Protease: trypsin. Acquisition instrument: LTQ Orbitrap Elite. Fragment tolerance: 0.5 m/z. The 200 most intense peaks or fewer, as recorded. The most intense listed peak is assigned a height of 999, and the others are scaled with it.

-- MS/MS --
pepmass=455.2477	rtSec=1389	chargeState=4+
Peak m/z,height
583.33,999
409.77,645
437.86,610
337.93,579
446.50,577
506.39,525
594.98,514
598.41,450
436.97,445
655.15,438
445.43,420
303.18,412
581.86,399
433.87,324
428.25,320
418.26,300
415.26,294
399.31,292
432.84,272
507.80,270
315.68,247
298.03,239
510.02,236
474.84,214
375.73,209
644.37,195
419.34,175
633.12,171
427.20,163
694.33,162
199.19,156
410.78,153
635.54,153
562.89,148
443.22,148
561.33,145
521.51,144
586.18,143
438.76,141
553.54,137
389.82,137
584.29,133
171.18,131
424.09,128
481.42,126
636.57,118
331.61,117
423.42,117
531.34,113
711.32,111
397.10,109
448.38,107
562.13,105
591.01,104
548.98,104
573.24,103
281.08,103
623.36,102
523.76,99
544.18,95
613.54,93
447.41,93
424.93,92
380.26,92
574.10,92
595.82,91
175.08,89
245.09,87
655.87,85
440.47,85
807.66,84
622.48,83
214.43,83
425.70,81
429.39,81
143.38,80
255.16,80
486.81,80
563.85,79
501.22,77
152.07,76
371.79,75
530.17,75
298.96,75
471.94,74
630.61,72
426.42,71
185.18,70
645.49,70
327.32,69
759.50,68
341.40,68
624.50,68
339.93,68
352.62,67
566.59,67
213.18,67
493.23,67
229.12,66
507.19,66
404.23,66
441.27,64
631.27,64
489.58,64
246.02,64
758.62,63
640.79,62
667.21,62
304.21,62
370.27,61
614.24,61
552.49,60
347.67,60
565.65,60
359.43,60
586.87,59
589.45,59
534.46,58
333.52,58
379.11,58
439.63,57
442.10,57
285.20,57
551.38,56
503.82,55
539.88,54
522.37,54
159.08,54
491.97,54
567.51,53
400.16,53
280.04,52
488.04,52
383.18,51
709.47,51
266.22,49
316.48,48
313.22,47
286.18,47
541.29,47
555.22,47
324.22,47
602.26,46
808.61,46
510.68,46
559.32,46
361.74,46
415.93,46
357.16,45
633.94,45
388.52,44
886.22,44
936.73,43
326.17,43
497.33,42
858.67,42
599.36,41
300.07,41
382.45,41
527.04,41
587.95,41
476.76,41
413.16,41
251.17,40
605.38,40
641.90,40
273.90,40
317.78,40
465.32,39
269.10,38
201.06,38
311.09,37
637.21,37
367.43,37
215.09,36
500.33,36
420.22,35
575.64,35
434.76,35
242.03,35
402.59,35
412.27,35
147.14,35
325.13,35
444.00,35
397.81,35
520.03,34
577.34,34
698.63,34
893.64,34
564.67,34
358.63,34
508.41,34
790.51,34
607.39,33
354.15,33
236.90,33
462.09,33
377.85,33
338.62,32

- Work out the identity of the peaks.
  175.08 = y1, 303.18 = y2, 418.26 = y3, 531.34 = y4, 437.86 = y7(2+), 506.39 = y8(2+), 337.93 = y8(3+), 562.89 = y9(2+), 598.41 = y10(2+), 655.15 = y11(2+), 711.32 = y12(2+), 298.03 = b2, 397.10 = b3, 199.19 = b3(2+), 623.36 = b5, 694.33 = b6, 594.98 = b10(2+), 644.37 = b11(2+), 315.68 = y5(2+) or b8(3+)

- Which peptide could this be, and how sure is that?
  C[+57.0215]HVLLALHDEVIDKR - secure, 99%